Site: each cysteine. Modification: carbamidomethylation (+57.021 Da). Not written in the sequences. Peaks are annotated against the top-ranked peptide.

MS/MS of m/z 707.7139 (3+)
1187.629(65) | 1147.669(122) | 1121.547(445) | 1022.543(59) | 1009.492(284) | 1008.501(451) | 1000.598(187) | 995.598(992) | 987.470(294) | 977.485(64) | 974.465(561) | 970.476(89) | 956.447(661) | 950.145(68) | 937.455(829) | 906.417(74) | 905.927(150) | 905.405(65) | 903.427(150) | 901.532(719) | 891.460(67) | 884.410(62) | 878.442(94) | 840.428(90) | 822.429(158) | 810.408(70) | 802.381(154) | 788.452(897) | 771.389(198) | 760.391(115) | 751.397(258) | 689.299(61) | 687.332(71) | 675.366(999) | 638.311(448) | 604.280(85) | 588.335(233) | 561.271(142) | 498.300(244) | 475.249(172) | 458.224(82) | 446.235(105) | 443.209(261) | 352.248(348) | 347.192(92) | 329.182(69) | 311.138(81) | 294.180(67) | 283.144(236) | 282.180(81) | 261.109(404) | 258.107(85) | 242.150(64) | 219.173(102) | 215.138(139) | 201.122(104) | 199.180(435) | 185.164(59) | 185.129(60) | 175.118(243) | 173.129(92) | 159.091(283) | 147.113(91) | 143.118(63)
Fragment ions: y1 (147.11), int AL (185.13), y2-17 (201.12), int LT (215.14), int LQ (242.15), int QE (258.11), y3-18 (329.18), y3 (347.19), b8-18(2+) (443.21), y4-17 (458.22), y4 (475.25), b10(2+) (561.27), y5 (588.34), y6 (675.37), b6 (689.30), y7 (788.45), b7 (802.38), y8 (901.53), b8 (903.43), b9-18 (956.45), b9 (974.47), y9 (1000.60), b10 (1121.55), y10 (1147.67)
Possible sequences:
* NEKDMALTAFVLISLQEAK (confidence 99%)
PTMs: none
Formula: C94H157N23O30S
Calculated mass: 2120.1187 Da
Bond coverage: 12 of 18
Protein: Complement C3 (C3, P01024)

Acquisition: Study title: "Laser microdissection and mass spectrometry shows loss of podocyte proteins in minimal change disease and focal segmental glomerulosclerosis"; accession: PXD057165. Material from Homo sapiens was analysed. Recorded for this sample: material: kidney glomeruli (laser-microdissected, FFPE biopsy); clinical group: membranous nephropathy. Digestion of the proteins employed trypsin. Spectrometer: Q Exactive.